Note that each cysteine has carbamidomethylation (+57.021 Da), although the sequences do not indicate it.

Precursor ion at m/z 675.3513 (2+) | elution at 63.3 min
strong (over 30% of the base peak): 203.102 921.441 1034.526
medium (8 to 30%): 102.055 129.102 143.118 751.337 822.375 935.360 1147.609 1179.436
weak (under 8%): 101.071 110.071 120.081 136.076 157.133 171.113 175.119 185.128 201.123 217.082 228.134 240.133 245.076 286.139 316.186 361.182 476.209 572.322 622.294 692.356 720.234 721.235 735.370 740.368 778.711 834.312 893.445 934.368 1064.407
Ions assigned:
203.102 → y2
316.186 → y3
171.113 → b2
286.139 → b3
622.294 → b6
751.337 → b7
822.375 → b8
921.441 → b9
1034.526 → b10
1147.609 → b11
143.118 → a2
893.445 → a9
101.071 → immonium Q
102.055 → immonium E
110.071 → immonium H
Top hit: AVDAQHEAVILPS, probability 90%
Modifications: none
Chemical formula: C59H96N16O20
Calculated mass: 1348.6987 Da
Matched intensity: 67%
Order not fixed by the main ion series: A1-V2, A4-H6, P12-S13

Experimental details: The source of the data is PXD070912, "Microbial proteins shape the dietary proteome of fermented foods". Sample conditions: material: tempeh; extract: SDS lysate, S-Trap tryptic peptides. Protease for the digest: trypsin. MS/MS on Orbitrap Exploris 480, fragmentation by HCD.